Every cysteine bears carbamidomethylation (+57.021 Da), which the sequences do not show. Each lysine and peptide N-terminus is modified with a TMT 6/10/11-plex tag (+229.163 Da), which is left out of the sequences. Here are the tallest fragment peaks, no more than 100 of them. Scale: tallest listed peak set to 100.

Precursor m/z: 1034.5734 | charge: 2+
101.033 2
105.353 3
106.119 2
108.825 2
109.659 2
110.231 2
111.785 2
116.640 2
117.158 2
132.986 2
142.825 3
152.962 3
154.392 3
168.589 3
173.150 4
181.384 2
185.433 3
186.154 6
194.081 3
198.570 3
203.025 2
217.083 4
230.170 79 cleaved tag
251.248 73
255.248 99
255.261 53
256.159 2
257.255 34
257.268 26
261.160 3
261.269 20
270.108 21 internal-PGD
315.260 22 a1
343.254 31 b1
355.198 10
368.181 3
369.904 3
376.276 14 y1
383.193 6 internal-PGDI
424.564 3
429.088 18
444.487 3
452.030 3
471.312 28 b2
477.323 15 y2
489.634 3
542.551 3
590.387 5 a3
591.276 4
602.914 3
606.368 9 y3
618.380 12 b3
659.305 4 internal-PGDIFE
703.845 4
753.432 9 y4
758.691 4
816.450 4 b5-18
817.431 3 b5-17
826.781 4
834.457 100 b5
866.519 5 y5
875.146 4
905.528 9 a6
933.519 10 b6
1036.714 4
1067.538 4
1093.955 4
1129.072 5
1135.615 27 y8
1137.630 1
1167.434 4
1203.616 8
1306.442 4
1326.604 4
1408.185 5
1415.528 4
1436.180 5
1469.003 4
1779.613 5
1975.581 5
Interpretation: LQFTDVPGDIFETK, probability 99%
Molecular formula: C90[13C]8H152N18[15N]2O28 | Monoisotopic mass: 2067.1294 Da | Precursor error: +1.4 ppm | Cleavages seen: 10 of 13 | Protein: Glucose-6-phosphate 1-dehydrogenase (A0A3Q2D628) | Protein positions: 369-382 | Measured neutral mass: 2067.132 Da | Residues the ladder does not order: T4-D5, P7-D9

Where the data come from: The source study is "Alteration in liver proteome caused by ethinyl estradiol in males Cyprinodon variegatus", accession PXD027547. The sample material stems from Cyprinodon variegatus. The sample: run type: fraction series; material: liver; sex: male; TMT mix: 5 ethinyl estradiol 100 ng/L pools and 5 solvent control (DMSO) pools; time: 7 days exposure. Protease for the digest: trypsin. The mass spectrometer was LTQ Orbitrap Elite.